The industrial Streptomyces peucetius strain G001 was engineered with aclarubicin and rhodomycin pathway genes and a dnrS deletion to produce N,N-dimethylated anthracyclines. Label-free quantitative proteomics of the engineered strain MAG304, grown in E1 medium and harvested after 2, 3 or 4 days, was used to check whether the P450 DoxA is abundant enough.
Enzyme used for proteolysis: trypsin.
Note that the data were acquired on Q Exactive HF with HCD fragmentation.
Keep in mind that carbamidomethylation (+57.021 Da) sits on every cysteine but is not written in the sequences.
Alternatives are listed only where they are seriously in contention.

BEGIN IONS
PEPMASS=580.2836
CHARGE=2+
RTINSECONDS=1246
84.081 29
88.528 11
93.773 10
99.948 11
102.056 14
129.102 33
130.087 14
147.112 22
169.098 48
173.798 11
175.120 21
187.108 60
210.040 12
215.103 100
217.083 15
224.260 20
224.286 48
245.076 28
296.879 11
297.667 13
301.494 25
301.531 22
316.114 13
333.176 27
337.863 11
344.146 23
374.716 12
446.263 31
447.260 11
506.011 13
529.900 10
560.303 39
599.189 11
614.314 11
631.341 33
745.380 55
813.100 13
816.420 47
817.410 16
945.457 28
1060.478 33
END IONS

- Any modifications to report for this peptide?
  No, none.

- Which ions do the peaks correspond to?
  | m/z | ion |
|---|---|
| 215.103 | b2 |
| 187.108 | a2 |
| 745.380 | y7 |
| 816.420 | y8 |
| 560.303 | y5 |
| 1060.478 | y10 |
| 129.102 | y1-H2O |
| 631.341 | y6 |
| 446.263 | y4 |
| 84.081 | Imm-K-NH3 |
| 945.457 | y9 |
| 245.076 | internal-DE |
| 333.176 | y3 |
| 344.146 | b3 |
| 147.112 | y1 |
| 217.083 | internal-DE-CO |
| 102.056 | Imm-E |
| 130.087 | y1-NH3 |
| 316.114 | internal-DEA |
| 614.314 | y6-NH3 |

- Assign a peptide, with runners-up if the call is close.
  VDEANANLGEK (99%)

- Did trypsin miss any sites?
  Missed cleavages: none.

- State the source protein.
  Elongation factor Ts (tsf, A0ABY6ICE8), residues 128 to 138.

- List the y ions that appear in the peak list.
  y1, y3, y4, y5, y6, y7, y8, y9 and y10.

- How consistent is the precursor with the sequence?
  The error is +0.8 ppm relative to the theoretical m/z of 580.2831.